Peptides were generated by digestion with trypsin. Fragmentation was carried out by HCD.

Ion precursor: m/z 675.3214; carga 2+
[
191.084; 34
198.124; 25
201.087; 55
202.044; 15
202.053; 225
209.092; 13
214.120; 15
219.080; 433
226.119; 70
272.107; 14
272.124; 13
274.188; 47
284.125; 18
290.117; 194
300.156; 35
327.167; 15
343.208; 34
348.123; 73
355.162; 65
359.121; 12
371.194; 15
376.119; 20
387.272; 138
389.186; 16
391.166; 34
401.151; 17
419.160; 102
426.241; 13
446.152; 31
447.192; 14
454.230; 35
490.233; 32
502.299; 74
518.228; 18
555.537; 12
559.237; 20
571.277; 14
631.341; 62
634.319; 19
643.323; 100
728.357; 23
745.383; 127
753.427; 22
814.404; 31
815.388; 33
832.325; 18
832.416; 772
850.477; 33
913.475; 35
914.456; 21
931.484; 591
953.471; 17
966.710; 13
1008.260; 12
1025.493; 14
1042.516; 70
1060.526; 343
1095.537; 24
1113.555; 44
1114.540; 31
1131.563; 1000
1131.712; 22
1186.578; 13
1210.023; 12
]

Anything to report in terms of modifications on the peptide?
Yep: oxidation on M2.

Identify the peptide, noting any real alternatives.
AM[+15.9949]AEVSNEDIVR - 99%

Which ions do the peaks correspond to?
y2 274.19
y3 387.27
y4 502.30
y5 631.34
y6 745.38
y7 832.42
y8 931.48
y9 1060.53
y10 1131.56
b2 219.08
b3 290.12
b4 419.16
b5 518.23
y6-NH3 728.36
y7-H2O 814.40
y7-NH3 815.39
y8-H2O 913.48
y8-NH3 914.46
y9-H2O 1042.52
y10-H2O 1113.56
y10-NH3 1114.54
b3-CH4SO 226.12
b3-H2O 272.11
b4-CH4SO 355.16
b4-H2O 401.15
b5-CH4SO 454.23
a2 191.08
a4 391.17
a5 490.23
parent-CH4SO++ 643.32
internal AE 201.09
internal AEV 300.16
internal M[+15.9949]AE 348.12
internal NED 359.12
internal SNED 446.15
internal M[+15.9949]AEV 447.19